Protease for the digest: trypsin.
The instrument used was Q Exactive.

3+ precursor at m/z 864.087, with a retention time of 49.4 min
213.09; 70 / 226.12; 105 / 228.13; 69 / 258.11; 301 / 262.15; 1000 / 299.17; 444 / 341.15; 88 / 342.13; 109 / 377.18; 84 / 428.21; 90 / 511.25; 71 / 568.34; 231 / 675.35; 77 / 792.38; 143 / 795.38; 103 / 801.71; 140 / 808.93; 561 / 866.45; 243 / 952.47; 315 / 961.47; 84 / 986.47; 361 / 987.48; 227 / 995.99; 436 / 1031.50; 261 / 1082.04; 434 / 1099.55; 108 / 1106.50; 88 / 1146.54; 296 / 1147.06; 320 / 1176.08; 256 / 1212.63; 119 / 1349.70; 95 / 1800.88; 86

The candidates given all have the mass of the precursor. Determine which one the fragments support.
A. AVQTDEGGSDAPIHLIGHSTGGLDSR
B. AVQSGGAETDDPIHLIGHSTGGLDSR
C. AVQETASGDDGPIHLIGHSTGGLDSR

Final answer: C, AVQETASGDDGPIHLIGHSTGGLDSR. Per candidate, the matched b and y ions number 10 for A, 10 for B and 17 for C.

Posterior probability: 0.99
Peaks accounted for: y2 at 262.15, y3 at 377.18, y8 at 792.38, y10 at 986.47, y11 at 1099.55, y12 at 1212.63, y13 at 1349.70, y13^2 at 675.35, y16^2 at 808.93, y17^2 at 866.45, y19^2 at 952.47, y20^2 at 995.99, y21^2 at 1031.50, y22^2 at 1082.04, y23^2 at 1146.54, b3 at 299.17, b4 at 428.21, y20-17^2 at 987.48, b5-18 at 511.25, internal-VQ at 228.13, internal-QE at 258.11